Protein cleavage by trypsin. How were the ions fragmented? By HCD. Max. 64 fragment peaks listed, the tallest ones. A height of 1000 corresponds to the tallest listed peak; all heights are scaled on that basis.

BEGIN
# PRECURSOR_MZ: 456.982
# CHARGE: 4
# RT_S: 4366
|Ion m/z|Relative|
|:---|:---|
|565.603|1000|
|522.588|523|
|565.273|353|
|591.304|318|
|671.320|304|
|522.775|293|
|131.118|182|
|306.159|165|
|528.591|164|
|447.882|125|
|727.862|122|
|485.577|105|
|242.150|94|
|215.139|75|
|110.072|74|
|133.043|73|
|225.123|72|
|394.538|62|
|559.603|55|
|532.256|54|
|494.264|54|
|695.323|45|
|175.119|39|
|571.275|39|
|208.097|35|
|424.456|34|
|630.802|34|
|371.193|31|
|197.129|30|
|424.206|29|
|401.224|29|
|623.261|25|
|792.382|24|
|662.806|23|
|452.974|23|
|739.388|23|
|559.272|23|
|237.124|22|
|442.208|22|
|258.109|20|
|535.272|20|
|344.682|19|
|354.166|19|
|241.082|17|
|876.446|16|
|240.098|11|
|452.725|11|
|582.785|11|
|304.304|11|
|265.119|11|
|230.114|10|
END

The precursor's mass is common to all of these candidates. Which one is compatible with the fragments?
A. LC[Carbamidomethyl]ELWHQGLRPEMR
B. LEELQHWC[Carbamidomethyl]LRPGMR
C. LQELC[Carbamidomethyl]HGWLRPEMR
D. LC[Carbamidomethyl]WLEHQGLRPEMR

Pick C, LQELC[Carbamidomethyl]HGWLRPEMR.

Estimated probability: 99%
Ions assigned: 175.119 y1, 306.159 y2, 532.256 y4, 344.682 y5^2, 401.224 y6^2, 494.264 y7^2, 522.775 y8^2, 591.304 y9^2, 394.538 y9^3, 671.320 y10^2, 447.882 y10^3, 727.862 y11^2, 485.577 y11^3, 792.382 y12^2, 528.591 y12^3, 571.275 y13^3, 242.150 b2, 371.193 b3, 582.785 y9-NH3^2, 662.806 y10-NH3^2, 225.123 b2-NH3, 354.166 b3-NH3, 452.725 p-NH3^4, 230.114 internal QE-CO, 240.098 internal QE-H2O, 258.109 internal QE, 110.072 imm. H, 133.043 imm. C(cam), 452.974 p-NH3^4 M+1